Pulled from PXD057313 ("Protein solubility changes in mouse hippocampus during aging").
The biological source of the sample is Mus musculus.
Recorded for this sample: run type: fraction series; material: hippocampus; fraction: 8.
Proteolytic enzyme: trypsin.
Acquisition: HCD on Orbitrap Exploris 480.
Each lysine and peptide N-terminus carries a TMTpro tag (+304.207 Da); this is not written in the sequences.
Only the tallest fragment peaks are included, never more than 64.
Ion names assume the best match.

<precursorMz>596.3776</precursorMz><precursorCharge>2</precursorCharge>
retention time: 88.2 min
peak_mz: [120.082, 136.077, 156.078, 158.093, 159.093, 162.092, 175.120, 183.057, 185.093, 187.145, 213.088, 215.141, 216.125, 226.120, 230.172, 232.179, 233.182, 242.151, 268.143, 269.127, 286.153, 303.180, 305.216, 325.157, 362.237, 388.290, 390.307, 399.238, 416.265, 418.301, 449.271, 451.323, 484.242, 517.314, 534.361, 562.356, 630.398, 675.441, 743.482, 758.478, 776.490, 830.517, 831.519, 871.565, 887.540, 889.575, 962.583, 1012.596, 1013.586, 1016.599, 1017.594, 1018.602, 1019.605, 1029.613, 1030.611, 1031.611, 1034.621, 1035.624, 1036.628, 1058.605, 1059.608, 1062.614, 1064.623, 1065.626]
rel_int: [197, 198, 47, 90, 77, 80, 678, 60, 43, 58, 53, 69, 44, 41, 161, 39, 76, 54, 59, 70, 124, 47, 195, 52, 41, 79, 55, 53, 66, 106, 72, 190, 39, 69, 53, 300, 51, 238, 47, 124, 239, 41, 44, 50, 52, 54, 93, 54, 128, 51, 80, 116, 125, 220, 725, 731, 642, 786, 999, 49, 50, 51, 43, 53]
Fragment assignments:
175.120	y(1)+ +R
303.180	y(2)+ +Q
416.265	y(3)+ +L
517.314	y(4)+ +T
630.398	y(5)+ +L
743.482	y(6)+ +L
830.517	y(7)+ +S
362.237	b(1)+ +G
449.271	b(2)+ +S
562.356	b(3)+ +L
675.441	b(4)+ +L
776.490	b(5)+ +T
889.575	b(6)+ +L
158.093	y(1)-NH3+
286.153	y(2)-NH3+
399.238	y(3)-NH3+
758.478	b(5)-H2O+
871.565	b(6)-H2O+
534.361	a(3)+
305.216	whole tag
831.519	y(7)+ M+1
Putative peptide: GSLLTLQR (confidence 99%)
Chemical formula: C46[13C]7H95N13[15N]2O15
Monoisotopic mass: 1190.7308 Da
Explained intensity: 28%
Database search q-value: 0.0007
From protein: Aspartyl/asparaginyl beta-hydroxylase (Asph, Q8BSY0)
Location: 421-428